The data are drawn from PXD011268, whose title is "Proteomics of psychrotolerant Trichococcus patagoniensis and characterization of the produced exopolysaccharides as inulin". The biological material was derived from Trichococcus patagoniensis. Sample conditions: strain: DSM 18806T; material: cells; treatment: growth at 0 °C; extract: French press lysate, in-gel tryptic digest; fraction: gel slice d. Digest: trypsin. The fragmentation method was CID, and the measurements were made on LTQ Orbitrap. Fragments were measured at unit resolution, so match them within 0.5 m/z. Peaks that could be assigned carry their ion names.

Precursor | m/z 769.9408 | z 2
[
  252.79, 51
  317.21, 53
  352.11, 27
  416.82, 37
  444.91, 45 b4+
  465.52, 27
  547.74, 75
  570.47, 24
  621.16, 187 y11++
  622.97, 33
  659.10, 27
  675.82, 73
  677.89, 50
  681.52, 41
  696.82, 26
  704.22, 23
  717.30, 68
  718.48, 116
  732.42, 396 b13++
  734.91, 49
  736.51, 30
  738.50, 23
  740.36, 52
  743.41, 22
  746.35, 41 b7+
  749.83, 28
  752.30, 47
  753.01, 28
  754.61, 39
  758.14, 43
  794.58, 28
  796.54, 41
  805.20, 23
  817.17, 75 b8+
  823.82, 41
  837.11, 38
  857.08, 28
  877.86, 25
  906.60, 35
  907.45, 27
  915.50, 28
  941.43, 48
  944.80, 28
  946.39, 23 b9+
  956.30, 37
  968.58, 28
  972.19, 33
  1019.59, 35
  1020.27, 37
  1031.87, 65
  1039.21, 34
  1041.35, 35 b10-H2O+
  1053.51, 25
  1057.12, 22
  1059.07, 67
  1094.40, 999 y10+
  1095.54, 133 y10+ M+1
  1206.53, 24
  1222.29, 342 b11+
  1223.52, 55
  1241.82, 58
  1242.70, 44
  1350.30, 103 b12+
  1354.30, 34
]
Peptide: LALFPFGAEIYKIG - 0.99
Elemental formula: C77H115N15O18; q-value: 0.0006; Observed mass: 1537.867 Da